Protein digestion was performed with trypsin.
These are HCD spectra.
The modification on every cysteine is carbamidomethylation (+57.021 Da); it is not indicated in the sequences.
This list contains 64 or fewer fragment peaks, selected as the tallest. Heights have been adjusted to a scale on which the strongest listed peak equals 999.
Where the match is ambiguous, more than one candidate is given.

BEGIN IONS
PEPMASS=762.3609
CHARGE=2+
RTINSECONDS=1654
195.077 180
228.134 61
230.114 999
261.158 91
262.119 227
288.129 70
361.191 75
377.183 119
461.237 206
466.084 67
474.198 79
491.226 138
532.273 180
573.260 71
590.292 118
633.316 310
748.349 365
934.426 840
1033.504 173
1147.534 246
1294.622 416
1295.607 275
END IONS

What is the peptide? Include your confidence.
TQFNVWDTAGQEK
How sure: confident, 99%

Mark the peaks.
230.114 -> b2; 262.119 -> int(FN); 361.191 -> int(FNV); 377.183 -> b3; 461.237 -> y4; 474.198 -> b4-NH3; 491.226 -> b4; 532.273 -> y5; 573.260 -> b5-NH3; 590.292 -> b5; 633.316 -> y6; 748.349 -> y7; 934.426 -> y8; 1033.504 -> y9; 1147.534 -> y10; 1294.622 -> y11

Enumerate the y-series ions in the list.
y4, y5, y6, y7, y8, y9, y10 and y11.

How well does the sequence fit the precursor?
The theoretical value, m/z 762.3599, yields a relative error of +1.3 ppm.

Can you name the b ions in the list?
b2, b3, b4 and b5.

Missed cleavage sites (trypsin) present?
Zero.